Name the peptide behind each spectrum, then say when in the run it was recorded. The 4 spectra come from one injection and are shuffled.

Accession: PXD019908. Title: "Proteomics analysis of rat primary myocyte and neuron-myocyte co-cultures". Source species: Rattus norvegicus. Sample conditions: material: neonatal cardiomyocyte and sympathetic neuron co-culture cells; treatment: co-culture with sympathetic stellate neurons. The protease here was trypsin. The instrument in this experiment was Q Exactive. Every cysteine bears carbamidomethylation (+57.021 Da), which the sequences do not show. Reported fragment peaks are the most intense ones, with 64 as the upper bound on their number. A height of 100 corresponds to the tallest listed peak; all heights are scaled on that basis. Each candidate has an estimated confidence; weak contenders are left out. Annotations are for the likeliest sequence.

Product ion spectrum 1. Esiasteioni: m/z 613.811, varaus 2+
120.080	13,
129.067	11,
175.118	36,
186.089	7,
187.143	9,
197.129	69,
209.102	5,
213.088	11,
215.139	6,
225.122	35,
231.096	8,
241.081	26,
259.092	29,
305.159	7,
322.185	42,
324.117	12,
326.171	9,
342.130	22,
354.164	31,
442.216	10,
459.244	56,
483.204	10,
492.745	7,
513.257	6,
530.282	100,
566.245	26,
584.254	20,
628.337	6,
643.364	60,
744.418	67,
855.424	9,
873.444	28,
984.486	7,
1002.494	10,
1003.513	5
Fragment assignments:
175.118 → y1 +R
322.185 → y2 +F
459.244 → y3 +H
530.282 → y4 +A
643.364 → y5 +L
744.418 → y6 +T
873.444 → y7 +E
1002.494 → y8 +E
225.122 → b2 +[-17.0265]-QI
354.164 → b3 +E
483.204 → b4 +E
584.254 → b5 +T
305.159 → y2-NH3
442.216 → y3-NH3
513.257 → y4-NH3
984.486 → y8-H2O
492.745 → y8-H2O++
566.245 → b5-H2O
197.129 → a2
326.171 → a3
187.143 → int TL-CO
209.102 → int AH
213.088 → int ET-H2O
215.139 → int TL
231.096 → int ET
241.081 → int EE-H2O
259.092 → int EE
120.080 → imm. F
Peptide: [-17.0265]-QIEETLAHFR
Confidence in the match: 0.99
Elution time: 87.9 minutes

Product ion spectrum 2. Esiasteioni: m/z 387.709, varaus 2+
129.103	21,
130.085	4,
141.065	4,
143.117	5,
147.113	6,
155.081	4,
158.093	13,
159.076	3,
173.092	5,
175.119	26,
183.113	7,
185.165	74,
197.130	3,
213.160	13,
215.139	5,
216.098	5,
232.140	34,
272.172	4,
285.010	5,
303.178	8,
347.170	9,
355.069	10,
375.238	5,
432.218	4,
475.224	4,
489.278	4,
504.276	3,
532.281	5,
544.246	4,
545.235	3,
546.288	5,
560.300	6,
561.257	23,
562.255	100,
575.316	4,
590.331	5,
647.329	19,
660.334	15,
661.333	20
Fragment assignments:
175.119 → y1 +R
232.140 → y2 +G
347.170 → y3 +D
475.224 → y4 +Q
562.255 → y5 +S
661.333 → y6 +V
213.160 → b2 +LV
158.093 → y1-NH3
544.246 → y5-H2O
545.235 → y5-NH3
185.165 → a2
216.098 → int SQ
Peptide: LVSQDGR
Confidence in the match: 0.99
Elution time: 23.5 minutes

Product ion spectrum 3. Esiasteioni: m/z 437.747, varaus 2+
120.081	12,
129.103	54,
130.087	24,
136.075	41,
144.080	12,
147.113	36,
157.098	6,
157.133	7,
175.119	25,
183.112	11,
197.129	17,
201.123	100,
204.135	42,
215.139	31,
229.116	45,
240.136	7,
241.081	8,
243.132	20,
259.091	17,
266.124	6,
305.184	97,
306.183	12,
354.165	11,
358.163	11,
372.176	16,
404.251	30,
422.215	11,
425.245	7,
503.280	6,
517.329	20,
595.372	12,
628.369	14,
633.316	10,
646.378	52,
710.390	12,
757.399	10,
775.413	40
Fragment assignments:
147.113 → y1 +K
204.135 → y2 +G
305.184 → y3 +T
404.251 → y4 +V
517.329 → y5 +L
646.378 → y6 +E
775.413 → y7 +E
229.116 → b2 +VE
358.163 → b3 +E
129.103 → y1-H2O
130.087 → y1-NH3
628.369 → y6-H2O
757.399 → y7-H2O
201.123 → a2
215.139 → int EL-CO
241.081 → int EE-H2O
243.132 → int EL
259.091 → int EE
354.165 → int EEL-H2O
372.176 → int EEL
Peptide: VEELVTGK
Confidence in the match: 0.99
Elution time: 42.0 minutes

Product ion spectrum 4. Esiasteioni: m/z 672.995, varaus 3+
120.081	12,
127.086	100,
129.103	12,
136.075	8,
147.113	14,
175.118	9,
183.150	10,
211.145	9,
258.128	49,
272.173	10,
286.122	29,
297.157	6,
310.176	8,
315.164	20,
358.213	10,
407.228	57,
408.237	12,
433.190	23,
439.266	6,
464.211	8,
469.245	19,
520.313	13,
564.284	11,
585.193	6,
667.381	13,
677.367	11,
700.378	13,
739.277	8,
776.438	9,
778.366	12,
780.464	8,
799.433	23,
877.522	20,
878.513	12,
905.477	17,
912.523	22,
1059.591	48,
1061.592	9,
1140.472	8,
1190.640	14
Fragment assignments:
147.113 → y1 +K
310.176 → y2 +Y
407.228 → y3 +P
520.313 → y4 +L
667.381 → y5 +F
780.464 → y6 +L
877.522 → y7 +P
439.266 → y7++
315.164 → b3 +KGE
469.245 → b5 +PG
778.366 → b8 +PPD
1140.472 → b11 +CDS
129.103 → y1-H2O
297.157 → b3-H2O
358.213 → int PLF
464.211 → int PGPPD
585.193 → int PPDCD
120.081 → imm. F
136.075 → imm. Y
Peptide: KGEPGPPDCDSPLFLPYK
Confidence in the match: 0.99
Elution time: 82.4 minutes